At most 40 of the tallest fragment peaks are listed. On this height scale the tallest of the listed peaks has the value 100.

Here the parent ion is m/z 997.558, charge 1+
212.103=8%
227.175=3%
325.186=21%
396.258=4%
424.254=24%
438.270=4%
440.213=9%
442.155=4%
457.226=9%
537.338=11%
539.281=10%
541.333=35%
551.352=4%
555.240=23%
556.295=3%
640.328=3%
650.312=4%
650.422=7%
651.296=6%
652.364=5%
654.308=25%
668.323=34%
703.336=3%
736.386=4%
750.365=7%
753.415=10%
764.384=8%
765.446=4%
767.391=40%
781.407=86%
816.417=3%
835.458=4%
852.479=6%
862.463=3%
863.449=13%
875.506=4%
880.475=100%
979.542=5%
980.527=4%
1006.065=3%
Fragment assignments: [(212.103, "PN internal"), (227.175, "b2"), (325.186, "PNL internal"), (424.254, "PNLV internal"), (440.213, "DPNL internal"), (442.155, "DDPN internal"), (457.226, "b4"), (541.333, "y5"), (640.328, "a6"), (650.312, "b6-18"), (651.296, "b6-17"), (668.323, "b6"), (753.415, "a7"), (764.384, "b7-17"), (781.407, "b7"), (852.479, "a8"), (862.463, "b8-18"), (863.449, "b8-17"), (880.475, "b8"), (979.542, "parent-18"), (980.527, "parent-17")]
Ranking:
- IIDDPNLVV (prob. 0.80)
- LLDDPNLVV (prob. 0.20)
Mass alone cannot separate the I and L versions.
Neutral mass: 996.551 Da

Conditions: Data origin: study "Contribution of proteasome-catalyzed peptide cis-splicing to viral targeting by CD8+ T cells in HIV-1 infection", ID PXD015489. The sample derives from Homo sapiens. Conditions of this sample: strain: C8166; material: T cell line cells; treatment: uninfected; extract: HLA class I-bound peptides (W6/32 immunoprecipitation). Data were acquired on peptides that had not been treated with a protease. The instrument was Orbitrap Fusion Lumos.